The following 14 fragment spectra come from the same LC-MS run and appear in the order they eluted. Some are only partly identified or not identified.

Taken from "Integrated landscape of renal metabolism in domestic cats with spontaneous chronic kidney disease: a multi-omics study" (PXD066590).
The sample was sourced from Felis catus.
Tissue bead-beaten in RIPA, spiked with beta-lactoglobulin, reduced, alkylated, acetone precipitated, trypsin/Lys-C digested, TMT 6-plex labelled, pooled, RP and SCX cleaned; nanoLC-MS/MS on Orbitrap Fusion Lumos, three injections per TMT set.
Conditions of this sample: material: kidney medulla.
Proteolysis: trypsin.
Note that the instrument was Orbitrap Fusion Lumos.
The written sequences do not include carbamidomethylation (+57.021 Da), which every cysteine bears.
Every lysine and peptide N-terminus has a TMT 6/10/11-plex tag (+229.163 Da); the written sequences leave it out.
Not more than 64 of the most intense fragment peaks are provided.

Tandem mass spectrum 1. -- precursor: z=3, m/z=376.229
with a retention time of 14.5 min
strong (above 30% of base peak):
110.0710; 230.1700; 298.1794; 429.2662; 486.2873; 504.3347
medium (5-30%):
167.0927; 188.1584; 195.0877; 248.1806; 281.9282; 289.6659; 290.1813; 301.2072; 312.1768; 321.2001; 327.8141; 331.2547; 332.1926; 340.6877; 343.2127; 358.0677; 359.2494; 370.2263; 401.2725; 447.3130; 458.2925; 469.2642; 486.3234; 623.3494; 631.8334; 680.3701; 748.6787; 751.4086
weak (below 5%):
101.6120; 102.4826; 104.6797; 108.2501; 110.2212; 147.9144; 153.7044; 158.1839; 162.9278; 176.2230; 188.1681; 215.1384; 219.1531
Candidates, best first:
1. AQGHGAK: secure, 99%
Calculated monoisotopic mass: 1125.6660 Da
Protein match: Very-long-chain (3R)-3-hydroxyacyl-CoA dehydratase (HACD3, A0ABI7Y8X5)
Taxon: Felis catus
Identified fragments:
  110.0710 immonium H
  167.0927 GH-CO internal
  195.0877 GH internal
  230.1700 whole tag
  301.2072 b1
  312.1768 b4++
  321.2001 y4++
  340.6877 b5++
  359.2494 y1-NH3
  370.2263 precursor-H2O+++
  401.2725 a2
  429.2662 b2
  447.3130 y2
  458.2925 a3
  469.2642 b3-NH3
  486.2873 b3
  486.3234 y3-H2O
  504.3347 y3
  623.3494 b4
  680.3701 b5
  751.4086 b6

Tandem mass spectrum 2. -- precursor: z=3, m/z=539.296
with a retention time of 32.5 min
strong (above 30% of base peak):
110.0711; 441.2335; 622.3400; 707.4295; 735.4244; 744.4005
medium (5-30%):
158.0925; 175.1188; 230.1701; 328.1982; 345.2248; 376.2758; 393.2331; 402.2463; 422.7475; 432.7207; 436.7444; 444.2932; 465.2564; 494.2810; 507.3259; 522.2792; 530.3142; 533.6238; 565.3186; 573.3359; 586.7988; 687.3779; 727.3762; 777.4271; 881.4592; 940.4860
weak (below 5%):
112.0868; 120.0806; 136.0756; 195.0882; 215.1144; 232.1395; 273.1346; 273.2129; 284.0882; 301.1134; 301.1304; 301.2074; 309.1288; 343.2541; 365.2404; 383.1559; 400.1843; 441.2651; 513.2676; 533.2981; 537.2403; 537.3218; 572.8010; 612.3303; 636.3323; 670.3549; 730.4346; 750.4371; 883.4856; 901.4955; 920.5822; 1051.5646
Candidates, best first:
1. YTAGIHGNEVLGR: secure, 99%
Calculated monoisotopic mass: 1614.8681 Da
Protein match: AE binding protein 1 (AEBP1, A0ABI7XDB0)
Taxon: Felis catus
Identified fragments:
  110.0711 immonium H
  112.0868 immonium R-NH3
  136.0756 immonium Y
  158.0925 y1-NH3
  175.1188 y1
  195.0882 HG internal
  215.1144 y2-NH3
  230.1701 whole tag
  232.1395 y2
  301.1134 GNE internal
  309.1288 HGN internal
  328.1982 y3-NH3
  345.2248 y3
  365.2404 a1
  393.2331 b1
  400.1843 GNEV internal
  432.7207 y8-NH3++
  436.7444 b6++
  441.2335 y8++
  444.2932 y4
  465.2564 b7++
  494.2810 b2
  513.2676 b8-H2O++
  522.2792 b8++
  533.2981 precursor-H2O+++
  533.6238 precursor-NH3+++
  537.3218 a3
  565.3186 b3
  573.3359 y5
  586.7988 b9++
  612.3303 y12++
  622.3400 b4
  636.3323 b10++
  670.3549 y6-NH3
  687.3779 y6
  707.4295 a5
  727.3762 y7-NH3
  735.4244 b5
  744.4005 y7
  881.4592 y8
  1051.5646 y10

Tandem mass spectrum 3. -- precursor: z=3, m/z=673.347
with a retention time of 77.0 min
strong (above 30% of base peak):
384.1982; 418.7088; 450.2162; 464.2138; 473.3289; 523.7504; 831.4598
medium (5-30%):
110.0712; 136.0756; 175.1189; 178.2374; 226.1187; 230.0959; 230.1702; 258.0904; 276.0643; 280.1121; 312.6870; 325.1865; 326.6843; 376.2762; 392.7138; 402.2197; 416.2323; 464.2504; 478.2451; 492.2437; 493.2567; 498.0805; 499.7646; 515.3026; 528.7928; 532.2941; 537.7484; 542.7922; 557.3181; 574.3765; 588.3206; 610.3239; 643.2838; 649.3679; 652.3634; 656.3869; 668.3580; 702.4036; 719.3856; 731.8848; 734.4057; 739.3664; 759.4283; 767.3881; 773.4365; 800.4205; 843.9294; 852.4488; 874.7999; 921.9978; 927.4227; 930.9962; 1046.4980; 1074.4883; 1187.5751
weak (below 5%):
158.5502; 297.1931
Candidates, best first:
1. GDLHDCFIPCTPK: secure, 99%
Calculated monoisotopic mass: 2017.0167 Da
Protein match: C-1-tetrahydrofolate synthase, cytoplasmic (MTHFD1, A0ABI8A560)
Taxon: Felis catus
Identified fragments:
  110.0712 immonium H
  230.0959 PC-CO internal
  230.1702 whole tag
  258.0904 PC internal
  276.0643 DC internal
  326.6843 b4++
  376.2762 y1
  384.1982 b5++
  402.2197 b2
  416.2323 y5++
  464.2138 b6++
  473.3289 y2
  515.3026 b3
  537.7484 b7++
  574.3765 y3
  652.3634 b4
  734.4057 y4
  767.3881 b5
  831.4598 y5
  927.4227 b6
  1046.4980 a7
  1074.4883 b7
  1187.5751 b8

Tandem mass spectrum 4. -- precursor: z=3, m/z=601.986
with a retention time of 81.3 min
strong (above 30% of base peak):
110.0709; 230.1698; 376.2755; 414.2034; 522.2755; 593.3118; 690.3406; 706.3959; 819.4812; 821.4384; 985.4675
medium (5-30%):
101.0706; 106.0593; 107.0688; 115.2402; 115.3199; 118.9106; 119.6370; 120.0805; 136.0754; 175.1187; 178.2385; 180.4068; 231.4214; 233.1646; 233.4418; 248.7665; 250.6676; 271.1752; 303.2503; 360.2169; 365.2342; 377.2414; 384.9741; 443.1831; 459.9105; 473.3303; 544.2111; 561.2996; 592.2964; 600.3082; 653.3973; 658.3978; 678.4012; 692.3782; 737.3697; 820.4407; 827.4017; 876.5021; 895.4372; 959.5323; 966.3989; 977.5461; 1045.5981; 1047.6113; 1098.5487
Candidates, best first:
1. SFSFESALTRHHR: favoured, 80%
Identified fragments:
  110.0709 immonium H
  120.0805 immonium F
  175.1187 y1
  230.1698 whole tag
  706.3959 y5
  819.4812 y6
  827.4017 b5
  959.5323 y8-H2O
  977.5461 y8
  985.4675 b7
  1098.5487 b8

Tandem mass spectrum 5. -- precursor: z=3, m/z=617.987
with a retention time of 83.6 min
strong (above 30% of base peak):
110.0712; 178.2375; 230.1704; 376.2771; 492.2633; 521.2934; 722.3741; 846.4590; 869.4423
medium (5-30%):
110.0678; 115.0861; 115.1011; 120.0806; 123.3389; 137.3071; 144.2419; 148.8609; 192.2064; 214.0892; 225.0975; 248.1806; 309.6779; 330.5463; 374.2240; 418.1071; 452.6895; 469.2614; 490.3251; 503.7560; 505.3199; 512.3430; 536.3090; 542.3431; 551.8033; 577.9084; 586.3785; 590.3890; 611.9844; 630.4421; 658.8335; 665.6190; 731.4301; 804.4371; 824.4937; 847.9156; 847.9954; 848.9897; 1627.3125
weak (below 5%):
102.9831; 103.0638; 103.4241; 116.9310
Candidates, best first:
1. GSFPLDHFGECK: secure, 99%
Calculated monoisotopic mass: 1850.9391 Da
Protein match: Cytochrome c oxidase assembly protein COX19 (COX19, A0ABI7W9V8)
Taxon: Felis catus
Identified fragments:
  110.0712 immonium H
  120.0806 immonium F
  230.1704 whole tag
  374.2240 b2
  376.2771 y1
  492.2633 b7++
  503.7560 y6++
  521.2934 b3
  536.3090 y2
  611.9844 precursor-H2O+++
  658.8335 b10++
  722.3741 y4
  731.4301 b5
  846.4590 b6
  869.4423 y5

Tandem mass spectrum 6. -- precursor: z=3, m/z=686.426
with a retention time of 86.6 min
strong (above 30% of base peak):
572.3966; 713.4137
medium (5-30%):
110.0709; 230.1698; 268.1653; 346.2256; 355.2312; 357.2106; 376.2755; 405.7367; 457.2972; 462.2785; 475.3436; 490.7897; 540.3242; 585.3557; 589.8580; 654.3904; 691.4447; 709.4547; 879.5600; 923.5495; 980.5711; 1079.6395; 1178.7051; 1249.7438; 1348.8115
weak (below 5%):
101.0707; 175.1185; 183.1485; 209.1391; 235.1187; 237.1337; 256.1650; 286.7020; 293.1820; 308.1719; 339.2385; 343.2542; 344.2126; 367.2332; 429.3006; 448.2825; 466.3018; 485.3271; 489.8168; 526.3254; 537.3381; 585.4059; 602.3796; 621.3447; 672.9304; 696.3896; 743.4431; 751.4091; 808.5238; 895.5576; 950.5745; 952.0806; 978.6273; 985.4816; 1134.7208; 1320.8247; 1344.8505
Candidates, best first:
1. NIQQPLGVVAVHPVK: secure, 99%
Calculated monoisotopic mass: 2056.2563 Da
Protein match: EGF-like domain-containing protein (LRP2, A0ABI8A380)
Taxon: Felis catus
Identified fragments:
  101.0707 immonium Q
  110.0709 immonium H
  209.1391 VH-CO internal
  230.1698 whole tag
  235.1187 HP internal
  237.1337 VH internal
  256.1650 GVV internal
  268.1653 PLG internal
  286.7020 y3++
  308.1719 AVH internal
  344.2126 b1
  355.2312 y4++
  367.2332 PLGV internal
  376.2755 y1
  429.3006 a2
  457.2972 b2
  466.3018 PLGVV internal
  475.3436 y2
  489.8168 y7++
  537.3381 PLGVVA internal
  572.3966 y3
  585.3557 b3
  672.9304 y11++
  691.4447 y4-H2O
  696.3896 b4-NH3
  709.4547 y4
  713.4137 b4
  743.4431 b12++
  808.5238 y5
  879.5600 y6
  895.5576 a6
  923.5495 b6
  978.6273 y7
  980.5711 b7
  1079.6395 b8
  1134.7208 y9
  1178.7051 b9
  1249.7438 b10
  1320.8247 a11
  1344.8505 y11
  1348.8115 b11

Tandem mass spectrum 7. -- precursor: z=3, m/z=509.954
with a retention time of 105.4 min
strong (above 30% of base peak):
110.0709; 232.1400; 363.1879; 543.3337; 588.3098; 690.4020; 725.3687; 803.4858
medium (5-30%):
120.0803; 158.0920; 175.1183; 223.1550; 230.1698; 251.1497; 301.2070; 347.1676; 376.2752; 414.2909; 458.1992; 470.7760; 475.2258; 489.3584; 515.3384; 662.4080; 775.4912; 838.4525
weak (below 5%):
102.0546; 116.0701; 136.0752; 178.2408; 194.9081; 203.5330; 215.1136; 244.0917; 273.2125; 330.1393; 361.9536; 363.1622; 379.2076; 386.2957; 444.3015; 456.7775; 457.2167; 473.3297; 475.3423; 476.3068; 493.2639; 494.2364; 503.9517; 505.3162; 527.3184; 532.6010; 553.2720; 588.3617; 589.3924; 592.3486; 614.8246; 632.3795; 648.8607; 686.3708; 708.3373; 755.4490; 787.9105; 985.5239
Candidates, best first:
1. ALEFLHLQDGR: secure, 99%
Calculated monoisotopic mass: 1526.8408 Da
Protein match: Phosphatidylinositol-glycan-specific phospholipase D (GPLD1, A0ABI7ZE68)
Taxon: Felis catus
Identified fragments:
  102.0546 immonium E
  110.0709 immonium H
  120.0803 immonium F
  158.0920 y1-NH3
  175.1183 y1
  215.1136 y2-NH3
  223.1550 LH-CO internal
  230.1698 whole tag
  232.1400 y2
  244.0917 QD internal
  251.1497 LH internal
  273.2125 a1
  301.2070 b1
  330.1393 y3-NH3
  347.1676 y3
  363.1879 y6++
  379.2076 HLQ internal
  386.2957 a2
  414.2909 b2
  457.2167 y4-H2O
  458.1992 y4-NH3
  470.7760 b6++
  475.2258 y4
  493.2639 y8++
  494.2364 HLQD internal
  503.9517 precursor-H2O+++
  515.3384 a3
  527.3184 b7++
  543.3337 b3
  588.3098 y5
  648.8607 b9++
  662.4080 a4
  690.4020 b4
  708.3373 y6-NH3
  725.3687 y6
  775.4912 a5
  803.4858 b5
  838.4525 y7
  985.5239 y8

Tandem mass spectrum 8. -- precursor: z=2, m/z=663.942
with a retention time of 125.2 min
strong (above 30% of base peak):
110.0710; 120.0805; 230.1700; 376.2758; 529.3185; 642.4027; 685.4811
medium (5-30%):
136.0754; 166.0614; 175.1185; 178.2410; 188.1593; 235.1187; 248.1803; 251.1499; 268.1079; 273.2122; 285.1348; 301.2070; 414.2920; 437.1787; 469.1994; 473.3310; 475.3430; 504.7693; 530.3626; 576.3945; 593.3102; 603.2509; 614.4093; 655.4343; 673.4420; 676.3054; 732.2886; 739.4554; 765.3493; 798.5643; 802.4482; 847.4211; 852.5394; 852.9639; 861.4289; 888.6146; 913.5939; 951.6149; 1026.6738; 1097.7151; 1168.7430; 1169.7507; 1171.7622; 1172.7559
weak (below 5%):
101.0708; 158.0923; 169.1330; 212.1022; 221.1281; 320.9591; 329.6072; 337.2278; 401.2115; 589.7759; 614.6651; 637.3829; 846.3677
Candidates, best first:
1. ALDIPLVK: secure, 99%
Calculated monoisotopic mass: 1325.8688 Da
Protein match: MPN domain-containing protein (PRPF8, A0ABI8AJX8)
Taxon: Felis catus
Identified fragments:
  230.1700 whole tag
  273.2122 a1
  301.2070 b1
  376.2758 y1
  414.2920 b2
  475.3430 y2
  529.3185 b3
  614.4093 a4
  642.4027 b4
  655.4343 precursor-NH3++
  685.4811 y4
  739.4554 b5
  798.5643 y5
  852.5394 b6
  913.5939 y6
  951.6149 b7
  1026.6738 y7

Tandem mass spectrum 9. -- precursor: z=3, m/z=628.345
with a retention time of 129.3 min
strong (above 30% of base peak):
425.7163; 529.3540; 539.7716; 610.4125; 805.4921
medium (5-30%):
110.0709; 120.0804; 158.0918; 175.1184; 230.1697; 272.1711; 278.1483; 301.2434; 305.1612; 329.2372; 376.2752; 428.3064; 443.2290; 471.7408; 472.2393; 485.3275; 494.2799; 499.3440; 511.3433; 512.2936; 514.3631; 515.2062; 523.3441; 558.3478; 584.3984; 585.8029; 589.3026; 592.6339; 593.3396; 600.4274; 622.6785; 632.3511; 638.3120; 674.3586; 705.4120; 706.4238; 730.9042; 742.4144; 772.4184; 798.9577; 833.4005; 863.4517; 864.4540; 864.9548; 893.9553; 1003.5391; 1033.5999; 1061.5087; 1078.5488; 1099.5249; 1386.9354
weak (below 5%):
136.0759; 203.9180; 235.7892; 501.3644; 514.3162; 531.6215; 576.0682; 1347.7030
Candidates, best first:
1. YGREDLDVLGLTFR: secure, 99%
Calculated monoisotopic mass: 1882.0152 Da
Protein match: Beta-arrestin-1 (ARRB1, A0ABI8A6F0)
Taxon: Felis catus
Identified fragments:
  120.0804 immonium F
  136.0759 immonium Y
  158.0918 y1-NH3
  175.1184 y1
  230.1697 whole tag
  305.1612 y2-NH3
  425.7163 b5++
  539.7716 b7++
  589.3026 b8++
  593.3396 y5
  674.3586 b10++
  706.4238 y6
  730.9042 b11++
  772.4184 b12-H2O++
  805.4921 y7
  833.4005 b5-NH3
  1033.5999 y9
  1061.5087 b7-NH3
  1347.7030 b10

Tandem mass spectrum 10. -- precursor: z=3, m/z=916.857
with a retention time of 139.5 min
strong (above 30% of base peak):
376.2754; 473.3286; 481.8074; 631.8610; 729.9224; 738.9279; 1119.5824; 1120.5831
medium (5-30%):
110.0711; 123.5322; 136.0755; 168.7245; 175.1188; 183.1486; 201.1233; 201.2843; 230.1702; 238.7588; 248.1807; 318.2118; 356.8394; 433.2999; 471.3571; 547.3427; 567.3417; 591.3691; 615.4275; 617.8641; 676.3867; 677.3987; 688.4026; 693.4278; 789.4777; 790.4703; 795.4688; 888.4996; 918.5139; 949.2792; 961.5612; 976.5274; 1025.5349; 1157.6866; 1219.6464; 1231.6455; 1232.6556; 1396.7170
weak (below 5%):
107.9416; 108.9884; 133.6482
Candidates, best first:
1. KFLDGNELTLADCNLLPK: secure, 99%
Calculated monoisotopic mass: 2747.5500 Da
Protein match: Chloride intracellular channel protein (CLIC1, A0ABI7Y7D5)
Taxon: Felis catus
Identified fragments:
  230.1702 whole tag
  376.2754 y1
  473.3286 y2
  481.8074 b4++
  567.3417 b6++
  631.8610 b7++
  688.4026 b8++
  729.9224 b9-H2O++
  738.9279 b9++
  795.4688 b10++
  888.4996 b12++
  1025.5349 b14++

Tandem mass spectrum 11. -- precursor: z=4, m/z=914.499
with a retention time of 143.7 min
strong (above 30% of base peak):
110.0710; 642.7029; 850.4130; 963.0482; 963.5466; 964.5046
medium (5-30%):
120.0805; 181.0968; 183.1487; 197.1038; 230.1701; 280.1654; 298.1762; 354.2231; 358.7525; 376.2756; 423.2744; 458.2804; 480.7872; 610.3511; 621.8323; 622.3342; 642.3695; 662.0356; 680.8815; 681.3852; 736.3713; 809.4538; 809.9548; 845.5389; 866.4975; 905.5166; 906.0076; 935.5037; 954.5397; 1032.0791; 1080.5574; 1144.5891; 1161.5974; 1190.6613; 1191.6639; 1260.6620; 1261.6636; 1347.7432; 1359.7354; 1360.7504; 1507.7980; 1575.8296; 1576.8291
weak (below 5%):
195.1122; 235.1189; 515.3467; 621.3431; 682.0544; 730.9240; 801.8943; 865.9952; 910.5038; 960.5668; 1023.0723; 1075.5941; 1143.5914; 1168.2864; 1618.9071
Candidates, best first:
1. LDYDNIPTVVFSHPPIGTVGLTEDEAIRK: secure, 99%
Calculated monoisotopic mass: 3653.9711 Da
Identified fragments:
  110.0710 immonium H
  120.0805 immonium F
  195.1122 PP internal
  230.1701 whole tag
  235.1189 HP internal
  280.1654 PTV-H2O internal
  298.1762 PTV internal
  358.7525 y4++
  376.2756 y1
  423.2744 y5++
  458.2804 b2
  480.7872 y6++
  515.3467 y2-NH3
  621.3431 b3
  642.3695 y16+++
  680.8815 y10++
  681.3852 y10++ 13C
  736.3713 b4
  809.4538 y13++
  809.9548 y13++ 13C
  845.5389 y5
  850.4130 b5
  865.9952 y14++
  866.4975 y14++ 13C
  905.5166 y15-H2O++
  906.0076 y15-NH3++
  954.5397 y16-NH3++
  960.5668 y6
  963.0482 y16++
  963.5466 y16++ 13C
  1023.0723 y17-NH3++
  1143.5914 b8-H2O
  1144.5891 b8-H2O 13C
  1161.5974 b8
  1190.6613 y8
  1191.6639 y8 13C
  1260.6620 b9
  1261.6636 b9 13C
  1359.7354 b10
  1360.7504 y10
  1575.8296 b12-H2O
  1576.8291 b12-H2O 13C

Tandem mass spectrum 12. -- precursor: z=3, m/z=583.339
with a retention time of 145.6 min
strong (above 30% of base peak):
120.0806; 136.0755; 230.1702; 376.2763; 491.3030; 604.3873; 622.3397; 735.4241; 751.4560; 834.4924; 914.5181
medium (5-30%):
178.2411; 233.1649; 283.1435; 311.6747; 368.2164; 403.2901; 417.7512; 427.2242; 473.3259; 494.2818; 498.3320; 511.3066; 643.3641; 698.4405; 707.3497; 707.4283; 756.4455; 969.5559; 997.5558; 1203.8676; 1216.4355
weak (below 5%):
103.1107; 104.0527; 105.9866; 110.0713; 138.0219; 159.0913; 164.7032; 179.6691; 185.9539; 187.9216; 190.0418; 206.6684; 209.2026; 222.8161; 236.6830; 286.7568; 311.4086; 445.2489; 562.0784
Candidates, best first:
1. TYQLVYFLDK: secure, 99%
Calculated monoisotopic mass: 1746.9962 Da
Protein match: Peptidase M1 leukotriene A4 hydrolase/aminopeptidase C-terminal domain-containing protein (RNPEP, A0ABI7YND1)
Taxon: Felis catus
Identified fragments:
  120.0806 immonium F
  136.0755 immonium Y
  230.1702 whole tag
  376.2763 y1
  491.3030 y2
  494.2818 b2
  604.3873 y3
  622.3397 b3
  707.4283 a4
  735.4241 b4
  751.4560 y4
  834.4924 b5
  914.5181 y5
  969.5559 a6
  997.5558 b6

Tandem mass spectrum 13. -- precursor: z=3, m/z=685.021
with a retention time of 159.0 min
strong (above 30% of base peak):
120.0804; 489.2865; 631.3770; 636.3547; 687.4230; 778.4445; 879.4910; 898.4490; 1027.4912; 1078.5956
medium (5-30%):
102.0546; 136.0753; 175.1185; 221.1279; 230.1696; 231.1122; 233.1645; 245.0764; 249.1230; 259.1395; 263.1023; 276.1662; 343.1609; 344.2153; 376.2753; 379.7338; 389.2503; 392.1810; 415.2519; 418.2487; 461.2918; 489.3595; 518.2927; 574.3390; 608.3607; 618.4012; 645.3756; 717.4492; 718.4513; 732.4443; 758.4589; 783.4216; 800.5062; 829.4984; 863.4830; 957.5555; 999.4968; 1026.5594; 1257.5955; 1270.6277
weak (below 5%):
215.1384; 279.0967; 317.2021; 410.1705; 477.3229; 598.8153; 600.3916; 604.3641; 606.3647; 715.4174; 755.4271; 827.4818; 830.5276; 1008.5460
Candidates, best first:
1. STAFFDEFTFLELTR: secure, 99%
Calculated monoisotopic mass: 2052.0407 Da
Protein match: Pantetheinase (VNN1, A0ABI7XC02)
Taxon: Felis catus
Identified fragments:
  102.0546 immonium E
  120.0804 immonium F
  175.1185 y1
  215.1384 LT internal
  221.1279 FT-CO internal
  230.1696 whole tag
  231.1122 FT-H2O internal
  245.0764 DE internal
  249.1230 FT internal
  259.1395 y2-NH3
  263.1023 FD internal
  276.1662 y2
  317.2021 b1
  389.2503 y3
  410.1705 FFD internal
  418.2487 b2
  461.2918 a3
  489.2865 b3
  518.2927 y4
  608.3607 a4
  631.3770 y5
  636.3547 b4
  755.4271 a5
  778.4445 y6
  783.4216 b5
  879.4910 y7
  898.4490 b6
  999.4968 a7
  1008.5460 y8-H2O
  1026.5594 y8
  1027.4912 b7
  1257.5955 b9-H2O
  1270.6277 y10
Probably mixed in: FINLLASALDSAETK (3+, m/z 684.40): y1 376.2753, y2 477.3229, b3 604.3641, y3 606.3647, b4 717.4492, b5 830.5276

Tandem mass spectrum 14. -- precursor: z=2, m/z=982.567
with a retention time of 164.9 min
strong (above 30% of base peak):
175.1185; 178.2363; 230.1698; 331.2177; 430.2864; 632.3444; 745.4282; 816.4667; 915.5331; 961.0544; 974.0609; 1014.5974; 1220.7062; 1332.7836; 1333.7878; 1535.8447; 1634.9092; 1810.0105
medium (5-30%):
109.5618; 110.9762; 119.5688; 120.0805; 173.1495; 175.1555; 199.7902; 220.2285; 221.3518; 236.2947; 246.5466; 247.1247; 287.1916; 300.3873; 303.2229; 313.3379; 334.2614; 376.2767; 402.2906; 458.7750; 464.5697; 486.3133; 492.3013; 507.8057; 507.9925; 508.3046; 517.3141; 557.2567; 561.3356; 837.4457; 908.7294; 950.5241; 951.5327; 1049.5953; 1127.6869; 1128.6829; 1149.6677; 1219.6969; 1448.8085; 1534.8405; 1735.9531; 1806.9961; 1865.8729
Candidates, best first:
1. TVSDLAVVLFETATLR: secure, 99%
Calculated monoisotopic mass: 1963.1193 Da
Protein match: Histidine kinase/HSP90-like ATPase domain-containing protein (HSP90B1, A0ABI7Y6V5)
Taxon: Felis catus
Identified fragments:
  120.0805 immonium F
  175.1185 y1
  230.1698 whole tag
  303.2229 a1
  331.2177 b1
  402.2906 a2
  430.2864 b2
  517.3141 b3
  561.3356 y5
  632.3444 b4
  745.4282 b5
  816.4667 b6
  837.4457 y7
  915.5331 b7
  950.5241 y8
  951.5327 y8 13C
  974.0609 precursor-NH3++
  1014.5974 b8
  1049.5953 y9
  1127.6869 b9
  1219.6969 y11
  1332.7836 y12
  1333.7878 y12 13C
  1534.8405 y14